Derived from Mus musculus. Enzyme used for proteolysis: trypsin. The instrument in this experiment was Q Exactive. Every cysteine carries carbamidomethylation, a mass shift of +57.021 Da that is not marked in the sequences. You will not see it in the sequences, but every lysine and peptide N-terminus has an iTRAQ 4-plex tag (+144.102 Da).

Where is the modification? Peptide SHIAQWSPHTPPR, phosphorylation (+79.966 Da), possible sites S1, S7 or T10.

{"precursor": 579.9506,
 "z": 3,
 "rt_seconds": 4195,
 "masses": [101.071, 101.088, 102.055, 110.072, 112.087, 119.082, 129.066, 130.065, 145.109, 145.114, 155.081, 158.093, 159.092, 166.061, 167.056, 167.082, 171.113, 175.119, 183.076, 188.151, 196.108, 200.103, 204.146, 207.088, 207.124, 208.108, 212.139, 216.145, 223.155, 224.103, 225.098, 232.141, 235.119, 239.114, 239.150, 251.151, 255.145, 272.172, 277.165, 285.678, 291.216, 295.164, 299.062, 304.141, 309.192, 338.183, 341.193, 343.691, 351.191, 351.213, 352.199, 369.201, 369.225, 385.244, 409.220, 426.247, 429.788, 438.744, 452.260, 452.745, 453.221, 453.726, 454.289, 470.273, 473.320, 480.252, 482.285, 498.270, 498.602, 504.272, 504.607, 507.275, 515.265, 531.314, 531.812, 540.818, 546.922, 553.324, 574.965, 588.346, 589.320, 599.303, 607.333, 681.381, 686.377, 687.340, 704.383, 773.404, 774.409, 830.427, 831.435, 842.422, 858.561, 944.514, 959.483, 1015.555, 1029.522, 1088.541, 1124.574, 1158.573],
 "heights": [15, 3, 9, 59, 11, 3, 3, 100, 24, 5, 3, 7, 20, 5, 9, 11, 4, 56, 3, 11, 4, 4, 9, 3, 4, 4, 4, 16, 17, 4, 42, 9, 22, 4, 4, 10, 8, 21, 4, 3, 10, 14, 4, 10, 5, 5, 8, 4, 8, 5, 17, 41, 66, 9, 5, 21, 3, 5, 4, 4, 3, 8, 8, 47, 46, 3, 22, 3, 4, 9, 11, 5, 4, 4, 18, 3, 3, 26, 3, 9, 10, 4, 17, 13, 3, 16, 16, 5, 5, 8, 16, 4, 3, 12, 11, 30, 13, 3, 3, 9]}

The modification is on S7: SHIAQWS(+79.97)PHTPPR. Agreement with y4 at 470.273, y5 at 607.333 and y6 at 704.383 is found for S7 but not for T10. Placement on S7 fits b2 at 369.201, b3 at 482.285 and b4 at 553.324; placement on S1 does not.

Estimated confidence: 0.99
Assignments:
imm. Q: 101.071
imm. H: 110.072
imm. R-17: 112.087
intact tag: 145.109
y1-17: 158.093
imm. W: 159.092
y1: 175.119
int AQ: 200.103
a1: 204.146
int PH-28: 207.124
int HI-28: 223.155
b1: 232.141
int PH: 235.119
int HT: 239.114
int HI: 251.151
y2-17: 255.145
y2: 272.172
b4(2+): 277.165
y5-18(2+): 295.164
b5(2+): 341.193
y6-18(2+): 343.691
b2-18: 351.191
y3-18: 351.213
y3-17: 352.199
b2: 369.201
y3: 369.225
y4-18: 452.260
a3: 454.289
y4: 470.273
y8-98(2+): 480.252
b3: 482.285
b4: 553.324
y5-18: 589.320
y5: 607.333
b5: 681.381
y6-18: 686.377
y6: 704.383
y7-98: 773.404
y7-98+i: 774.409
y8-98: 959.483
y10-98: 1158.573